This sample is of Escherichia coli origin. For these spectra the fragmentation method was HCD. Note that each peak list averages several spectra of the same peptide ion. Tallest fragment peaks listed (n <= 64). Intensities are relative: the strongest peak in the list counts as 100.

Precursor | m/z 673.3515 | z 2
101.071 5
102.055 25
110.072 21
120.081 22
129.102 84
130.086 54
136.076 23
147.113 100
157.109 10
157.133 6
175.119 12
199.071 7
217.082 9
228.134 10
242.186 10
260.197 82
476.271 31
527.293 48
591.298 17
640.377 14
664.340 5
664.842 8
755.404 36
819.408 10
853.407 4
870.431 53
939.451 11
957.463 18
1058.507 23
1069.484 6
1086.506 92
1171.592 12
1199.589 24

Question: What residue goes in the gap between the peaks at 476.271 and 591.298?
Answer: The separation is 115.027, consistent with aspartate (D) at residue mass 115.027.

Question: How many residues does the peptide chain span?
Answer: It has 12 residues.

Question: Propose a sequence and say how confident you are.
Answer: RIAADIDDSELK [high]

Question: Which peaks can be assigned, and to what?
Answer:
immonium E	102.06
y1-H2O+	129.10
y1-NH3+	130.09
y1+	147.11
SE-H2O internal	199.07
SE internal	217.08
y2-H2O+	242.19
y2+	260.20
y4+	476.27
b5+	527.29
y5+	591.30
b6+	640.38
parent-H2O++	664.34
parent-NH3++	664.84
b7+	755.40
y7+	819.41
b8-NH3+	853.41
b8+	870.43
b9-H2O+	939.45
b9+	957.46
y10-H2O+	1058.51
b10-NH3+	1069.48
b10+	1086.51
y11-H2O+	1171.59
b11+	1199.59

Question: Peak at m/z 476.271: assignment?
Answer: At m/z 476.271 the ion is y4+, which denotes the last 4 residues (SELK), charge 1+.

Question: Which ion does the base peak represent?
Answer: That's y1+ at m/z 147.113, in other words the last residue (K), charge 1+.

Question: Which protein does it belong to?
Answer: Uncharacterized protein YhiI (yhiI, P37626), residues 204 to 215.

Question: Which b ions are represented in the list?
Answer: b5, b6, b7, b8, b9, b10 and b11.